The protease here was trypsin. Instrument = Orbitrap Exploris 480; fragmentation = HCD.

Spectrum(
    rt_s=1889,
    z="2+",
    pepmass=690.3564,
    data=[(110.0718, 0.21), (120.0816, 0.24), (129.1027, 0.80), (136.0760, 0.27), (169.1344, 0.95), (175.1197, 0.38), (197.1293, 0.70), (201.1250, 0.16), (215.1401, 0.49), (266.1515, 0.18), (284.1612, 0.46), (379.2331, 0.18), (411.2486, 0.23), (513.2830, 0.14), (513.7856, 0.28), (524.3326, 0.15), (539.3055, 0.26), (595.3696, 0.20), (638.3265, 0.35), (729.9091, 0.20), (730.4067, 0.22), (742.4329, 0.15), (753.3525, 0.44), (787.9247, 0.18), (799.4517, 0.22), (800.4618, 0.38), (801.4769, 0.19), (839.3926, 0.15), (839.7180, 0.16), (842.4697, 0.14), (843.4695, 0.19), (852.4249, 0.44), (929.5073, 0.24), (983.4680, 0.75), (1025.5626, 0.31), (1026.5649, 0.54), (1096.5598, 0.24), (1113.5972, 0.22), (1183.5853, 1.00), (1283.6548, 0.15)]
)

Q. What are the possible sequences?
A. PVSIMVDTFGTGR
Confidence in the match: 0.99
Close rivals: none found

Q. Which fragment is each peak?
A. [(120.0816, "Imm-F"), (169.1344, "a2"), (175.1197, "y1"), (197.1293, "b2"), (201.1250, "SI internal"), (266.1515, "b3-H2O"), (284.1612, "b3"), (379.2331, "b4-H2O"), (638.3265, "y6"), (753.3525, "y7"), (852.4249, "y8"), (983.4680, "y9"), (1096.5598, "y10"), (1183.5853, "y11")]